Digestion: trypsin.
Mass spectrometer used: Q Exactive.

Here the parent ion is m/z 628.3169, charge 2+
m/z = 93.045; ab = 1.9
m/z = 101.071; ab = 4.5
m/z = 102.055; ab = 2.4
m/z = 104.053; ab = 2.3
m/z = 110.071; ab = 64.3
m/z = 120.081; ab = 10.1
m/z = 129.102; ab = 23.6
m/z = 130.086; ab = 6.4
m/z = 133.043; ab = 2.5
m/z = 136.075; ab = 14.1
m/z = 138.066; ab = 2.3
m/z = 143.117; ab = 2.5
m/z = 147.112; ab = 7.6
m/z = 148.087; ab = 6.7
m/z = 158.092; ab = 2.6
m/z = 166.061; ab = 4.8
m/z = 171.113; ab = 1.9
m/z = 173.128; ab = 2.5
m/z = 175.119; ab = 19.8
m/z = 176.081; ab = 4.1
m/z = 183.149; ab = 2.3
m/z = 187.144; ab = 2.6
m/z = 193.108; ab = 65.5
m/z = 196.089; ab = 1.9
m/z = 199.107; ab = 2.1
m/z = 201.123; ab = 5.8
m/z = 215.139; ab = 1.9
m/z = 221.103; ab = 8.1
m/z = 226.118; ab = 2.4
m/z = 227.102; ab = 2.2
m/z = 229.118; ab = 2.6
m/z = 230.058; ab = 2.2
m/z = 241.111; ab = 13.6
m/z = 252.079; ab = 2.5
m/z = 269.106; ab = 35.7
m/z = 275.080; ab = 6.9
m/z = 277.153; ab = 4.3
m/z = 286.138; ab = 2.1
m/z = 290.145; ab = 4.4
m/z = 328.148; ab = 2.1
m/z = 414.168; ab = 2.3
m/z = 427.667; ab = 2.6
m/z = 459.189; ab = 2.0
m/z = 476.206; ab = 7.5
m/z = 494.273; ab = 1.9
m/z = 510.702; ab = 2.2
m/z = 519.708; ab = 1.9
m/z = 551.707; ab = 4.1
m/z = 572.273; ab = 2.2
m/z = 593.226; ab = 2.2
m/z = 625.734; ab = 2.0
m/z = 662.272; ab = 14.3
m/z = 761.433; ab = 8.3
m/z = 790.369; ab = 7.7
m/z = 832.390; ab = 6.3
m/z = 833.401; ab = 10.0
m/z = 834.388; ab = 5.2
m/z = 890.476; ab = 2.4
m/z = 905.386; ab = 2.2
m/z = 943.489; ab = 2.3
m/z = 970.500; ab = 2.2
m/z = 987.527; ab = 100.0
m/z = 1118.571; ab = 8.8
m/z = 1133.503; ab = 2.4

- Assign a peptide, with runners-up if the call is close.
  * HMPETMLQLR	0.99

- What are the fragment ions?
  987.527 (y8), 110.071 (immonium H), 269.106 (b2), 175.119 (y1), 241.111 (a2), 1118.571 (y9), 761.433 (y6), 476.206 (b8-NH3^2), 101.071 (immonium Q), 158.092 (y1-NH3), 102.055 (immonium E), 890.476 (y7), 104.053 (immonium M), 970.500 (y8-NH3), 572.273 (int. PETML), 227.102 (int. PE), 328.148 (int. PET), 199.107 (int. PE-CO), 459.189 (int. MPET), 494.273 (y8^2)

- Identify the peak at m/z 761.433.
  The signal at m/z 761.433 corresponds to y6, namely the last 6 residues (TMLQLR), charge 1+.